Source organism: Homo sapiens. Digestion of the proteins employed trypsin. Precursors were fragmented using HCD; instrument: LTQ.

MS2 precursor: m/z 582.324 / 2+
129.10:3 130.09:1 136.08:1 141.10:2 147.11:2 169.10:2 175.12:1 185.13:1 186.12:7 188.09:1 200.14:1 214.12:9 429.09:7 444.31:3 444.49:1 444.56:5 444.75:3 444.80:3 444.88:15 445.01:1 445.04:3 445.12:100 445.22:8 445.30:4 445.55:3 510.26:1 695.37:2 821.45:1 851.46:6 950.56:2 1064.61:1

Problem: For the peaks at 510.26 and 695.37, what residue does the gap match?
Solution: With a residue mass of 185.12, lysine (K) with carbamidomethylation matches the gap of 185.11.

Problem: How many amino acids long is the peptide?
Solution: Residues: 10.

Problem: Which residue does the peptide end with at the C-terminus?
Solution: Lysine, written K.

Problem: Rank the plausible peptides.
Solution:
1. VNVGVK(+57.02)YAEK (high, 90%)

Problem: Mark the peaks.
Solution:
147.11	y1
510.26	y4
695.37	y5
851.46	y7
214.12	b2
444.75	b8++
129.10	y1-H2O
130.09	y1-NH3
186.12	a2
136.08	imm Y

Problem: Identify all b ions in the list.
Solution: b2 and b8.

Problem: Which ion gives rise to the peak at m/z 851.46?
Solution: m/z: 851.46 | Ion: y7 | Description: the last 7 residues (GVKYAEK), charge 1+